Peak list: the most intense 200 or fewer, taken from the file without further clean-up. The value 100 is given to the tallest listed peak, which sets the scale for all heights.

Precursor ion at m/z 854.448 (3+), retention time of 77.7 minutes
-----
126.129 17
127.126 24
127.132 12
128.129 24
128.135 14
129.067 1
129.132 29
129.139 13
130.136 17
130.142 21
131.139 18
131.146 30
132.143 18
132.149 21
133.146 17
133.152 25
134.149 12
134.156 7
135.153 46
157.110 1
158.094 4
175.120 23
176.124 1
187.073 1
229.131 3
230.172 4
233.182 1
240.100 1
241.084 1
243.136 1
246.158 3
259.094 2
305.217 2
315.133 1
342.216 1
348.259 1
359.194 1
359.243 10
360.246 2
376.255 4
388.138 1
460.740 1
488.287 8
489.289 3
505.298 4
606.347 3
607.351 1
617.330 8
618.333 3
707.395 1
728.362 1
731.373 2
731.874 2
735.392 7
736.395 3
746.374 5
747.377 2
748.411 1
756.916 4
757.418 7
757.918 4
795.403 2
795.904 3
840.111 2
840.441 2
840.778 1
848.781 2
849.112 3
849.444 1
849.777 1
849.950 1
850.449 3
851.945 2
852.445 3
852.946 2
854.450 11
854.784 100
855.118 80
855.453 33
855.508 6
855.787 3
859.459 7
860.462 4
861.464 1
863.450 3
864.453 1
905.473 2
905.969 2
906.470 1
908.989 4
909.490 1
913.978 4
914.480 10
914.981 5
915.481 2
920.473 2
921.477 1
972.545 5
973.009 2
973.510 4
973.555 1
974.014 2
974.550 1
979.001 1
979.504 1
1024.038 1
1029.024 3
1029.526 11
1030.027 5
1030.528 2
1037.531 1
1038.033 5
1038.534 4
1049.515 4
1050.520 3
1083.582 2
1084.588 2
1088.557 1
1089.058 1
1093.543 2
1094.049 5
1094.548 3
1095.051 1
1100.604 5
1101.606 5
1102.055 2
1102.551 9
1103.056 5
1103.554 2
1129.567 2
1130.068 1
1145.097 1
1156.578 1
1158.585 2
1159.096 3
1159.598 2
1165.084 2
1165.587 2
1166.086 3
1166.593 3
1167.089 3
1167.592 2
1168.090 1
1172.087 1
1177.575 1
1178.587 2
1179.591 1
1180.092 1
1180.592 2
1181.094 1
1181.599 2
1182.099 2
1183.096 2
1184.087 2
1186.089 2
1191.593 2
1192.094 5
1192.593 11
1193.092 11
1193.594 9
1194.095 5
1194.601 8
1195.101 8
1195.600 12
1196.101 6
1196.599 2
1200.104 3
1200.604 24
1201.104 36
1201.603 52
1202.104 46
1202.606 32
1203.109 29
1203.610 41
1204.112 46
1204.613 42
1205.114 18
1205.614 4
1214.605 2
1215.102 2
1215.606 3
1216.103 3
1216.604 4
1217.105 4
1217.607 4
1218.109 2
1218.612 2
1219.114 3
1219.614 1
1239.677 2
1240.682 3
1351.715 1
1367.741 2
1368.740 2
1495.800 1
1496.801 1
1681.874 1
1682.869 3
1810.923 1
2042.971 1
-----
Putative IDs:
1. [TMTpro]-AETEQGEQQRQLLEEELAR (confidence 0.99)
Molecular formula: C100[13C]7H178N30[15N]2O40 | Theoretical neutral mass: 2560.3054 Da | Protein match: Plectin (Plec, Q9QXS1) | Organism: Mus musculus | Measured neutral mass: 2560.322 Da | Stretches of unproven order: Q9-R10
Annotated peaks: 135.153: tag reporter | 131.146: tag reporter | 129.132: tag reporter | 133.152: tag reporter | 127.126: tag reporter | 128.129: tag reporter | 175.120: y1 | 130.142: tag reporter | 132.149: tag reporter | 131.139: tag reporter | 132.143: tag reporter | 130.136: tag reporter | 126.129: tag reporter | 133.146: tag reporter | 128.135: tag reporter | 129.139: tag reporter | 127.132: tag reporter | 134.149: tag reporter | 854.450: p^3 | 359.243: y3 | 488.287: y4 | 617.330: y5 | 134.156: tag reporter | 859.459: y7 | 757.418: y12^2 iso1 | 735.392: b4 | 746.374: y6 | 972.545: y8 | 1101.606: y9 iso1 | 1100.604: y9 | 158.094: y1-17 | 505.298: b2 | 913.978: y15^2 | 973.510: b14^2 iso1 | 860.462: y7 iso1 | 756.916: y12^2 | 376.255: b1 | 757.918: y12^2 iso2 | 1049.515: b7 | 1050.520: b7 iso1 | 618.333: y5 iso1 | 863.450: b5 | 606.347: b3 | 1159.096: b17^2 iso1 | 229.131: y2-17 | 1029.024: y17^2 | 1240.682: y10-17 iso1 | 795.904: b11^2 iso1 | 489.289: y4 iso1 | 246.158: y2 | 736.395: b4 iso1 | 849.112: p-17^3 iso1 | 1682.869: y14-17 iso1 | 852.445: b12^2 iso1 | 1102.055: b16^2 | 920.473: b6 | 973.009: b14^2 | 747.377: y6 iso1 | 974.014: b14^2 iso2 | 731.373: b10^2 | 1368.740: y11-17 iso1 | 1239.677: y10-17 | 848.781: p-17^3 | 360.246: y3 iso1 | 1367.741: y11-17 | 905.969: y15-17^2 iso1 | 1159.598: b17^2 iso2 | 731.874: b10^2 iso1 | 851.945: b12^2 | 905.473: y15-17^2 | 852.946: b12^2 iso2 | 1158.585: b17^2 | 305.217: whole tag | 1093.543: y18^2 | 795.403: b11^2 | 1084.588: y9-17 iso1 | 259.094: internal-EE | 1083.582: y9-17 | 864.453: b5 iso1 | 1496.801: y12-17 iso1 | 849.444: p-17^3 iso2 | 342.216: y3-17 | 176.124: y1 iso1 | 973.555: y8 iso1 | 1681.874: y14-17 | 315.133: internal-EQG | 348.259: a1 | 1495.800: y12-17 | 243.136: internal-LE | 241.084: internal-EE-18 | 1037.531: b15^2 | 1177.575: b8 | 157.110: y1-18 | 849.777: p-17^3 iso3 | 921.477: b6 iso1 | 607.351: b3 iso1 | 388.138: internal-EEE | 728.362: y6-18 | 187.073: internal-GE | 974.550: y8 iso2 | 906.470: y15-17^2 iso2 | 707.395: a4 | 861.464: y7 iso2

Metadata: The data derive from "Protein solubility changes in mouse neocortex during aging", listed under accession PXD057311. Sample species: Mus musculus. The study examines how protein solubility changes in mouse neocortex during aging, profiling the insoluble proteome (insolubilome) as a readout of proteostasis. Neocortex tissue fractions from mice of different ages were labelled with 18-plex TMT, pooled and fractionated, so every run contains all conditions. Protease: trypsin. The spectra come from Orbitrap Exploris 480, and fragmentation was by HCD.